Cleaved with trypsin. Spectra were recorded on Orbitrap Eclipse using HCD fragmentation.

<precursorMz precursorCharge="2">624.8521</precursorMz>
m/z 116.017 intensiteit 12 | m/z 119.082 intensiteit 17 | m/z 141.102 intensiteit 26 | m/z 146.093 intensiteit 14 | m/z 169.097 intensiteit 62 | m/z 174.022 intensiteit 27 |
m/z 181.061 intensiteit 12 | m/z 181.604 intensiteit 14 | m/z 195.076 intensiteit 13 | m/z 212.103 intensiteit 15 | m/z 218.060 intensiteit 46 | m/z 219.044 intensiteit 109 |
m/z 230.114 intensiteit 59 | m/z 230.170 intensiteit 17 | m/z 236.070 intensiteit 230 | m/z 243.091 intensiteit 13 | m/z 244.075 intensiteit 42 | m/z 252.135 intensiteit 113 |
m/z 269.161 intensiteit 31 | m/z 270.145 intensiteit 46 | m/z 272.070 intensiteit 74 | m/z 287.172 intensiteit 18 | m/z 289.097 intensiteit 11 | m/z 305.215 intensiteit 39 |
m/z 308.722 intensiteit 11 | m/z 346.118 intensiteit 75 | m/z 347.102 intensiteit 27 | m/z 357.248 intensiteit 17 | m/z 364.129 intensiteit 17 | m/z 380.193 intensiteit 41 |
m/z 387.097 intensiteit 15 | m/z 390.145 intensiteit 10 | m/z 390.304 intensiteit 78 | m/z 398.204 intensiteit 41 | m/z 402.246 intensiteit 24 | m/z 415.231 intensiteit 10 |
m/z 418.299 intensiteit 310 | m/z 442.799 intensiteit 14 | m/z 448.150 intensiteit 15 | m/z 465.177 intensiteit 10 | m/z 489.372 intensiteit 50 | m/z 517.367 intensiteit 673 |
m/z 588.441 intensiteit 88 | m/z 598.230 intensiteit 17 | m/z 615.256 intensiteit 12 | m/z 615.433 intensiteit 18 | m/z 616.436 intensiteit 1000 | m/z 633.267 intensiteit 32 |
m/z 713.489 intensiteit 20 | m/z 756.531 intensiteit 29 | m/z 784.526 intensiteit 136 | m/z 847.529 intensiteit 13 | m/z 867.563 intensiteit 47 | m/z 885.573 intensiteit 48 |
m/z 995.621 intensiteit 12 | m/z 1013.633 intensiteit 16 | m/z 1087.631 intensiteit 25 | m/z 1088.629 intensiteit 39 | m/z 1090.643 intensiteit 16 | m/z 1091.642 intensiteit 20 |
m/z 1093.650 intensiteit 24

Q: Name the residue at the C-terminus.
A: Glycine, written G.

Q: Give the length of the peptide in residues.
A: Residue count: 9.

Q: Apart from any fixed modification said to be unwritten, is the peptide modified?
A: Yes. Present: a TMTpro tag on the N-terminus and carbamidomethylation on C8.

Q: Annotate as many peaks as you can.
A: y2 +C[+57.0215]G = 236.070, y3 +Q = 364.129, y4 +T = 465.177, y6 +PA = 633.267, b1 +[+304.2071]-L = 418.299, b2 +V = 517.367, b3 +V = 616.436, b4 +P = 713.489, b5 +A = 784.526, b6 +T = 885.573, b7 +Q = 1013.633, y2-H2O = 218.060, y3-H2O = 346.118, y3-NH3 = 347.102, y4-NH3 = 448.150, y6-H2O = 615.256, b6-H2O = 867.563, b7-H2O = 995.621, a1 = 390.304, a2 = 489.372, a3 = 588.441, a5 = 756.531, PA-CO internal = 141.102, PA internal = 169.097, TQ-H2O internal = 212.103, TQ internal = 230.114, PAT-H2O internal = 252.135, PAT internal = 270.145, QC[+57.0215] internal = 289.097, TQC[+57.0215] internal = 390.145, PATQ internal = 398.204, tag ion = 305.215

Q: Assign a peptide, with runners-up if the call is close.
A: [+304.2071]-LVVPATQC[+57.0215]G
How sure: 0.99
Close rivals: none close

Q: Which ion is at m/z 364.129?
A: Ion y3 is the peak at m/z 364.129: the last 3 residues (QCG), charge 1+.

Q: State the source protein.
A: Poly(rC)-binding protein 1 (Pcbp1, P60335), residues 102 to 110.

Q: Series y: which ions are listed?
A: y2, y3, y4 and y6.